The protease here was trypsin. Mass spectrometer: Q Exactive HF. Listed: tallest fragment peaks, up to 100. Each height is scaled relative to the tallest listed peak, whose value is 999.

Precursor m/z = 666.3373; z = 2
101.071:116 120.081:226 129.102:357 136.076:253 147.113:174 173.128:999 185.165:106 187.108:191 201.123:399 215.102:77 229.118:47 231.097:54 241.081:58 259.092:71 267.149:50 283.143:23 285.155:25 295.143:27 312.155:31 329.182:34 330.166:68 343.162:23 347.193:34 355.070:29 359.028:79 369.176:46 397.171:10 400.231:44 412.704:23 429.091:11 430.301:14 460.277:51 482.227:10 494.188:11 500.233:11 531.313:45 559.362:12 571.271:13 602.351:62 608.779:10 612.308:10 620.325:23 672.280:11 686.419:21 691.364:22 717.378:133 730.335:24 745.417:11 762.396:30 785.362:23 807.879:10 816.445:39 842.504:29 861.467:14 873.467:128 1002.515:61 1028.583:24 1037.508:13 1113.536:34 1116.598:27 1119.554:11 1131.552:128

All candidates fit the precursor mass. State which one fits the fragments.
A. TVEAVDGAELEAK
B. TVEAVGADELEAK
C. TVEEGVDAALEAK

Option C. b and y ions matched in the spectrum: 8 for A, 7 for B and 12 for C.

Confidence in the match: firm
Fragment annotation:
173.128 → a2
201.123 → b2
129.102 → y1-H2O
187.108 → internal VD-CO
147.113 → y1
717.378 → y7
873.467 → y9
1131.552 → y11
215.102 → internal VD
259.092 → internal EE
330.166 → b3
602.351 → y6
1002.515 → y10
241.081 → internal EE-H2O
231.097 → internal EE-CO
460.277 → y4
229.118 → internal VE
531.313 → y5
816.445 → y8
347.193 → y3
329.182 → y3-H2O
1113.536 → y11-H2O
312.155 → b3-H2O
343.162 → internal GVDA